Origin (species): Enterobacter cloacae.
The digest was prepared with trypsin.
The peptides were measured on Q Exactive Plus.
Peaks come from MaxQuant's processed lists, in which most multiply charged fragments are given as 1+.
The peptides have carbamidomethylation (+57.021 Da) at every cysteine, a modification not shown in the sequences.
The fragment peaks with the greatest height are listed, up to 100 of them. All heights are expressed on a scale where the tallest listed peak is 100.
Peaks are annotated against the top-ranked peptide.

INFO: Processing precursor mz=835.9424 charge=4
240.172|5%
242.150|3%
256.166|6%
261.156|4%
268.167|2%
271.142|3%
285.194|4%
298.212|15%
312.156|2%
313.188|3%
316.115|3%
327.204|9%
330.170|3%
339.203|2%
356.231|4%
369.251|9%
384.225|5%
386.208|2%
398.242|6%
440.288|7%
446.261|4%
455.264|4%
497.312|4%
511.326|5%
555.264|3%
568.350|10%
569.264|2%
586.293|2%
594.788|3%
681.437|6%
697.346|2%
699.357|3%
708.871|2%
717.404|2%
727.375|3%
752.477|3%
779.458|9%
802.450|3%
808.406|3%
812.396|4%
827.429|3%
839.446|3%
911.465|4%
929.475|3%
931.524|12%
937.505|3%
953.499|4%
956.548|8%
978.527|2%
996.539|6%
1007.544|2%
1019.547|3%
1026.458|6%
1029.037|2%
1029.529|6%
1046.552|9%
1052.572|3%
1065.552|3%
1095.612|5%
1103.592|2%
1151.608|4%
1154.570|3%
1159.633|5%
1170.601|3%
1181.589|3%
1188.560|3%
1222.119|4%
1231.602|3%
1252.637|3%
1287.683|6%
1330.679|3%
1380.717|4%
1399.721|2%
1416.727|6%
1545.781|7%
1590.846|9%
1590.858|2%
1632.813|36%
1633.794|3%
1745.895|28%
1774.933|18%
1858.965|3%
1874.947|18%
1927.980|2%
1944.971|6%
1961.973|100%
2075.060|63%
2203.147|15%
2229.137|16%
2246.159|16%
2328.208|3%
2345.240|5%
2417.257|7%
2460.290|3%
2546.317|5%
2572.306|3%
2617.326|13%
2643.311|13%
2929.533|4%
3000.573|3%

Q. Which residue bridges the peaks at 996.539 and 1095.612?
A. Observed 99.073, residue mass 99.068, matched to valine (V).

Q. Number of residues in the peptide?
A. Residue count: 31.

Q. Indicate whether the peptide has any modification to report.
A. Yes, the peptide has carbamylation on K13.

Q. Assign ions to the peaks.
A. {"242.150": "internal QI", "256.166": "internal LAA", "271.142": "internal AAAG", "285.194": "internal K[Carbamyl]I", "298.212": "b3", "312.156": "internal ISE-H2O", "313.188": "internal AAGI", "316.115": "internal AED", "327.204": "internal LAAA", "330.170": "internal ISE", "369.251": "b4", "386.208": "internal DVK[Carbamyl]", "440.288": "b5", "446.261": "y4", "511.326": "b6", "568.350": "b7", "681.437": "b8", "708.871": "y12²⁺", "752.477": "b9", "808.406": "y14-NH3²⁺", "929.475": "y16-NH3²⁺", "931.524": "y8", "978.527": "b11-H2O", "996.539": "b11", "1029.037": "y18-H2O²⁺", "1029.529": "y9-NH3", "1046.552": "y9", "1065.552": "b30³⁺", "1095.612": "b12", "1159.633": "y10", "1222.119": "y21-NH3²⁺", "1287.683": "y11", "1330.679": "y23²⁺", "1399.721": "y12-NH3", "1416.727": "y12", "1545.781": "y13", "1632.813": "y14", "1745.895": "y15", "1874.947": "y16", "1944.971": "y17-NH3", "1961.973": "y17", "2075.060": "y18", "2229.137": "y19-NH3", "2246.159": "y19", "2328.208": "y20-NH3", "2345.240": "y20", "2460.290": "y21", "2572.306": "y22-NH3", "2643.311": "y23-NH3"}

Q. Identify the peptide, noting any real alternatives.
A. {"AILAAAGIAEDVK[Carbamyl]ISELSEEQIDTLRDEVAK": "90%"}

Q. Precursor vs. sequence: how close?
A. Calculated m/z 835.9425 implies an error of -0.1 ppm.